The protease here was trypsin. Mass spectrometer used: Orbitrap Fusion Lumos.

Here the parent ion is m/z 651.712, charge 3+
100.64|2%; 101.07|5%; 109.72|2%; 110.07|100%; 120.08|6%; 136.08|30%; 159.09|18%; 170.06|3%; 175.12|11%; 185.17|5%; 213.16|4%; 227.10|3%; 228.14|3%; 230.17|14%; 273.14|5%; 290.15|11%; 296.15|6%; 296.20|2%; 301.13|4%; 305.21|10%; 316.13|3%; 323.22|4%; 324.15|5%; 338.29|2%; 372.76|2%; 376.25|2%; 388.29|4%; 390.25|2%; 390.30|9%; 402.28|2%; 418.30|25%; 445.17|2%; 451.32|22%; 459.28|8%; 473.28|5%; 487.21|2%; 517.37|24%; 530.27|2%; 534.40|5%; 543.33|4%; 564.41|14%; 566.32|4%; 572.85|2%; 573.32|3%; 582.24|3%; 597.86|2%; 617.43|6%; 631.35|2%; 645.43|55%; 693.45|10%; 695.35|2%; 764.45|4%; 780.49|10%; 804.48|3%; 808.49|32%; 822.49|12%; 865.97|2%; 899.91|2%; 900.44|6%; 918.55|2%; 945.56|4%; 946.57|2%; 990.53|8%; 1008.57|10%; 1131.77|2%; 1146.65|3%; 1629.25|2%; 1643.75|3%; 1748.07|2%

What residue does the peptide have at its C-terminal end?
K, lysine.

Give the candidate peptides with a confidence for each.
[TMTpro]-IVQYHWEELK[TMTpro] (very high, 99%)

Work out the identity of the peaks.
immonium Q at 101.07, immonium H at 110.07, immonium Y at 136.08, immonium W at 159.09, int VQ at 228.14, int YH-CO at 273.14, int HW-CO at 296.15, int YH at 301.13, cleaved tag at 305.21, int WE at 316.13, int HW at 324.15, a1 at 390.30, b1 at 418.30, int WEE at 445.17, y1 at 451.32, b5^2+ at 473.28, int YHW at 487.21, b2 at 517.37, y2 at 564.41, b6^2+ at 566.32, y6^2+ at 573.32, a3 at 617.43, b3 at 645.43, y3 at 693.45, y4-H2O at 804.48, b4 at 808.49, y4 at 822.49, b5 at 945.56, y5 at 1008.57

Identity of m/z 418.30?
The peak at m/z 418.30 is b1: the first residue (I), charge 1+.